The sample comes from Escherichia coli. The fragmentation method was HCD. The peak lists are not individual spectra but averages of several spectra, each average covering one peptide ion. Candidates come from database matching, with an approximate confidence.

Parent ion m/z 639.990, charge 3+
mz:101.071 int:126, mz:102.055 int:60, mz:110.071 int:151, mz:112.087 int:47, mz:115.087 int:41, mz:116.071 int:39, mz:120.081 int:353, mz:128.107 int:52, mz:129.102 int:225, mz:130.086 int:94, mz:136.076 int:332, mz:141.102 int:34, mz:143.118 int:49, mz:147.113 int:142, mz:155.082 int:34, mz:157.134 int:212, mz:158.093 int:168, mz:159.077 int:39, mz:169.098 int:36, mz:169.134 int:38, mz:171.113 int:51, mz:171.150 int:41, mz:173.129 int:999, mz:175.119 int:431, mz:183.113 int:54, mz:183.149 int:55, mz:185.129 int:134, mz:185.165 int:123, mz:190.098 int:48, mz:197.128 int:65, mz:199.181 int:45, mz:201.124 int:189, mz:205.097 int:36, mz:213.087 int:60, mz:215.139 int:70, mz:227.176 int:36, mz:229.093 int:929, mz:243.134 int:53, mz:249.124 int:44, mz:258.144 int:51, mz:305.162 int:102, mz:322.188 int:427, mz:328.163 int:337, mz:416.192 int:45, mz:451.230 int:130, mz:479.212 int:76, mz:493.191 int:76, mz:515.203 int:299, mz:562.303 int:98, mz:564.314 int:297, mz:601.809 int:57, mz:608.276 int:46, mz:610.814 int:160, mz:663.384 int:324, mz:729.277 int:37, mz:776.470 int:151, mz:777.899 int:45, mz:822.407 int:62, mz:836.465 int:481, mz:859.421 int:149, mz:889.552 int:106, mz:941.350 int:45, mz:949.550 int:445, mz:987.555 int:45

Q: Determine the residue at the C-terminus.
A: It is arginine (R).

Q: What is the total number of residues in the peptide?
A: Its length is 16 residues.

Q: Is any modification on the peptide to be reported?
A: Yes, it carries a sodium ion in place of a proton on D9.

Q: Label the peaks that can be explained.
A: y1 +R = 175.119, y2 +F = 322.188, y4 +LE = 564.314, y5 +V = 663.384, y6 +L = 776.470, y7 +L = 889.552, y9(2+) +PD[Cation:Na] = 562.303, y13(2+) = 777.899, y14(2+) +Y = 859.421, b2 +TV = 201.124, y1-NH3 = 158.093, y2-NH3 = 305.162, y10-NH3(2+) = 610.814, b2-H2O = 183.113, a2 = 173.129, internal LL-CO = 199.181, internal LE-CO = 215.139, internal LL = 227.176, internal LE = 243.134, Imm-E = 102.055, Imm-R-NH3 = 112.087, Imm-F = 120.081, Imm-Y = 136.076

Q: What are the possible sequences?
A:
* TVYSTENPDLLVLEFR and a sodium ion in place of a proton (+21.982 Da), position not fixed by the fragments (prob. 99%)

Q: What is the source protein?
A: Phosphoribosylaminoimidazole-succinocarboxamide synthase (purC, P0A7D7), residues 14 to 29.

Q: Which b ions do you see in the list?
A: b2.

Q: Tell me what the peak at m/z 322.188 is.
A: Peak at m/z 322.188, assigned y2: the last 2 residues (FR), charge 1+.

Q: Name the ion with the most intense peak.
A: mz=173.129; ion=a2; description=the first 2 residues (TV), charge 1+, minus CO